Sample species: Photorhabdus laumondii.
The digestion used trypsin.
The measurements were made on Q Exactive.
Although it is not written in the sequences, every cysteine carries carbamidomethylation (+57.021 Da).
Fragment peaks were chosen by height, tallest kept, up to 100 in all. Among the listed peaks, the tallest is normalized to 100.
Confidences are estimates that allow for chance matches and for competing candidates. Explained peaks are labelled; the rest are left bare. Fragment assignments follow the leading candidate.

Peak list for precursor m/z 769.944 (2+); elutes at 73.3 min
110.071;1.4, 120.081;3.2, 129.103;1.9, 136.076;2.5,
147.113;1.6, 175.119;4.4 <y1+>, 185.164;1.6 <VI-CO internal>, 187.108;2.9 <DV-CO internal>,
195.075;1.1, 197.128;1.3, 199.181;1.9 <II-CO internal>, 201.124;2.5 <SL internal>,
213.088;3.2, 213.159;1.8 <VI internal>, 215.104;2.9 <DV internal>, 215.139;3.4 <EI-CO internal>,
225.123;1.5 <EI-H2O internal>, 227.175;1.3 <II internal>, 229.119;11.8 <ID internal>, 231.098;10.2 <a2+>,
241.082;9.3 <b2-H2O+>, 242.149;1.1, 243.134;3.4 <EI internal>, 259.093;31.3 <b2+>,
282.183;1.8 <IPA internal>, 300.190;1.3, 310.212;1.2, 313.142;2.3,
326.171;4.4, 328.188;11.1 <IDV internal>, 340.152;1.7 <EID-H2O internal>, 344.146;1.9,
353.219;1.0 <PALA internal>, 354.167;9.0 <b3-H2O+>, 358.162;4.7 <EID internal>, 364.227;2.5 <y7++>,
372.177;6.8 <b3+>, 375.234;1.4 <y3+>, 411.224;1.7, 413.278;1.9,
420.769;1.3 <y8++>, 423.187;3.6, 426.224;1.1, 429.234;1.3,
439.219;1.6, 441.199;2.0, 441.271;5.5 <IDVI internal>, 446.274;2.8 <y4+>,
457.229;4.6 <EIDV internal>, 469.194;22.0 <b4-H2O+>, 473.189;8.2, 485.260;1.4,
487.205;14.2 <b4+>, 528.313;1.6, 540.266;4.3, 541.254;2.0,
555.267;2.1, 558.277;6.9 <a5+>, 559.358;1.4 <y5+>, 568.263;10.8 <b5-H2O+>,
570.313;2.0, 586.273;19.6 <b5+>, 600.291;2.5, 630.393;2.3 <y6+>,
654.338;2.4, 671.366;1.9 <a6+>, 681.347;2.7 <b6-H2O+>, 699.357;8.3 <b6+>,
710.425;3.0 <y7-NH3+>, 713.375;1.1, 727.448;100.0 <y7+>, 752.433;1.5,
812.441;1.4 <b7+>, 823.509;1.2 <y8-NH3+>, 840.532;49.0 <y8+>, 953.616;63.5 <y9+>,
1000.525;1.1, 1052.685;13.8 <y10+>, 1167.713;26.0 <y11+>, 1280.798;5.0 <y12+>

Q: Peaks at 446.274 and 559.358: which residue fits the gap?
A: The gap is 113.084, which matches leucine or isoleucine (L/I), residue mass 113.084.

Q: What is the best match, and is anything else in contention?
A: {"EEIDVIIPALASLR": "99%"}

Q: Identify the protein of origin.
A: 4-hydroxythreonine-4-phosphate dehydrogenase (pdxA, A0A6L9JJT4), residues 230 to 243.

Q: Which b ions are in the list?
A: b2, b3, b4, b5, b6 and b7.

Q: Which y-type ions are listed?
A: y1, y3, y4, y5, y6, y7, y8, y9, y10, y11 and y12.

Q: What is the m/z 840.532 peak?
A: The annotation at m/z 840.532 is y8+, which stands for the last 8 residues (IPALASLR), charge 1+.